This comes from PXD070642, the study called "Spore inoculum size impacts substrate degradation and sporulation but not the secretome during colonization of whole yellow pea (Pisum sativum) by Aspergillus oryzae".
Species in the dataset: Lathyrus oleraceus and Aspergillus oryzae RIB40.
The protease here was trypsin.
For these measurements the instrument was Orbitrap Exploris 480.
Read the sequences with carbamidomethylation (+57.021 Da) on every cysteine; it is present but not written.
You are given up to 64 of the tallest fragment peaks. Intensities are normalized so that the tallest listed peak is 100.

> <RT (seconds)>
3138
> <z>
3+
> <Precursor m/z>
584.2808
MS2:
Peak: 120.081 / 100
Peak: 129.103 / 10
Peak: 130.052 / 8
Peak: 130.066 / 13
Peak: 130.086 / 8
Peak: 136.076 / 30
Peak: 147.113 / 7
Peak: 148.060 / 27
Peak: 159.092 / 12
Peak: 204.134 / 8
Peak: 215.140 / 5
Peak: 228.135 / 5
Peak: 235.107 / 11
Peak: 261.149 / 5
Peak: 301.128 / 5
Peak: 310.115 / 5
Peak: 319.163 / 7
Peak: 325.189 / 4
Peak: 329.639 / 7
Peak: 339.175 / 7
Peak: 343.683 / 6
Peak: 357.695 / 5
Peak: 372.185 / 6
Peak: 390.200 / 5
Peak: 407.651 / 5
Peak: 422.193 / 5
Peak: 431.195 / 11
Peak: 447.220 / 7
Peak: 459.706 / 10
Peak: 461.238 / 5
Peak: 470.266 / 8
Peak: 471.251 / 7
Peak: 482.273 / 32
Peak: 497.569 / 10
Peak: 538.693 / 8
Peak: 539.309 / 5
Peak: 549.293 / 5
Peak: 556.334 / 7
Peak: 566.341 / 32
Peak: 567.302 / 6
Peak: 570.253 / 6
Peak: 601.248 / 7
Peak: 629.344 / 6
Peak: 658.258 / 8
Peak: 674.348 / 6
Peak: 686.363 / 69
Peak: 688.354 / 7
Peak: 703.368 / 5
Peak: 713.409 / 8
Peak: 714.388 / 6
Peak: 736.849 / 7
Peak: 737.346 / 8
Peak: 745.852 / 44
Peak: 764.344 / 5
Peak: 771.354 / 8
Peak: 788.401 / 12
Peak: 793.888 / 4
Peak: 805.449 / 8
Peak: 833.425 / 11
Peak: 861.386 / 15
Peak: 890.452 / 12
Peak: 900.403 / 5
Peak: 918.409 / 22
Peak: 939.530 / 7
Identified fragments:
y1: 148.06
y2: 261.15
y5: 570.25
y7: 764.34
y8: 861.39
y8(2+): 431.20
y9: 918.41
y9(2+): 459.71
b4: 482.27
b5: 629.34
b6: 686.36
b6(2+): 343.68
b7: 833.43
b8: 890.45
b14(2+): 745.85
y1-H2O: 130.05
y8-H2O(2+): 422.19
y9-H2O: 900.40
b14-H2O(2+): 736.85
b14-NH3(2+): 737.35
b15-NH3(2+): 793.89
int HGD: 310.12
int PGHHGD: 601.25
imm. F: 120.08
Likeliest peptide: RLPDFGFGPGHHGDIE
Certainty: 0.99
Modified residues: none
Formula: C79H111N23O23
Error: -1.0 ppm
Backbone bonds with an ion: 9 of 15
Protein's organism: Aspergillus oryzae
Observed mass: 1749.821 Da
Peptide ends: one end was not made by the enzyme